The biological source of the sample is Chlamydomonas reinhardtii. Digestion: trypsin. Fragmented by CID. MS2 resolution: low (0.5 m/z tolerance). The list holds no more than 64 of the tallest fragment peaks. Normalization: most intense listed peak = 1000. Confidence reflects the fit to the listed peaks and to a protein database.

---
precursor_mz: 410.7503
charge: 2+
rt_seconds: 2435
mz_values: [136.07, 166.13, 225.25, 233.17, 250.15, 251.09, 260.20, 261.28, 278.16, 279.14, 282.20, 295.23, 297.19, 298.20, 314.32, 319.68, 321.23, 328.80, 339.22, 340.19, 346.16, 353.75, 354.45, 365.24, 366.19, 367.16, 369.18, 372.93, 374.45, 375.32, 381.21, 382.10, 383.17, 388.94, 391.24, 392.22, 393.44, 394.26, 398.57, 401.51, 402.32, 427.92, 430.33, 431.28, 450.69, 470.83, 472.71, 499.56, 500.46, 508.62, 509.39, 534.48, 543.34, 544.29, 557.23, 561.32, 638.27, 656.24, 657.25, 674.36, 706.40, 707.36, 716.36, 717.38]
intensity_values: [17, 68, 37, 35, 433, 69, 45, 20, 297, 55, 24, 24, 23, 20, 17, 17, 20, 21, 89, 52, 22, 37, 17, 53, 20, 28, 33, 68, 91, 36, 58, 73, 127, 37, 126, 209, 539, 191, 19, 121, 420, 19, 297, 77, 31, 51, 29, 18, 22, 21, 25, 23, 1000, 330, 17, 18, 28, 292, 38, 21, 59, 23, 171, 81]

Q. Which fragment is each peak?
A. [(260.20, "y2"), (430.33, "y4"), (543.34, "y5"), (706.40, "y6"), (353.75, "y6 2+"), (278.16, "b2"), (391.24, "b3"), (561.32, "b5"), (674.36, "b6"), (250.15, "a2"), (401.51, "p-H2O 2+"), (136.07, "imm Y"), (544.29, "y5 iso1"), (707.36, "y6 iso1")]

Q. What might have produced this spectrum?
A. NYLGILK
Reliability: confident